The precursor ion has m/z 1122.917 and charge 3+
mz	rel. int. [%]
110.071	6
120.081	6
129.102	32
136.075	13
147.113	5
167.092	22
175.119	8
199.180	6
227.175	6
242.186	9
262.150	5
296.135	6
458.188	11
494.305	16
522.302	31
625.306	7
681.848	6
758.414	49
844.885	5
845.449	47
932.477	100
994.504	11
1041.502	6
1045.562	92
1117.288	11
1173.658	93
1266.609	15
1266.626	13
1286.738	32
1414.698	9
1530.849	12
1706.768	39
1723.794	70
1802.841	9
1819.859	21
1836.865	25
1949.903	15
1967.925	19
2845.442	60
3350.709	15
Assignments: 175.12 -> y1 +R | 262.15 -> y2 +S | 758.41 -> y7 | 845.45 -> y8 +S | 932.48 -> y9 +S | 1045.56 -> y10 +L | 1173.66 -> y11 +K | 1286.74 -> y12 +I | 1530.85 -> y14 +ML | 2845.44 -> y26 | 227.18 -> b2 +II | 522.30 -> b4 +TH[Carbamidomethyl] | 994.50 -> b8 | 1266.63 -> b11 +GNT | 1723.79 -> b15 | 1836.87 -> b16 +I | 1967.93 -> b17 +M | 1414.70 -> y26-NH3 2+ | 625.31 -> b11-NH3 2+ | 681.85 -> b12-NH3 2+ | 1706.77 -> b15-NH3 | 1819.86 -> b16-NH3 | 1949.90 -> b17-H2O | 199.18 -> a2 | 494.31 -> a4 | 242.19 -> internal IK | 296.14 -> internal TH[Carbamidomethyl] | 458.19 -> internal LDND | 110.07 -> imm(H) | 120.08 -> imm(F)
Proposed peptide: IITH[Carbamidomethyl]PNFNGNTLDNDIMLIKLSSPATLNSR [fair]

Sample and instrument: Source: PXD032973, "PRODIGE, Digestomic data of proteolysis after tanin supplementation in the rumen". Taxon: Medicago x varia. Digestion enzyme: trypsin.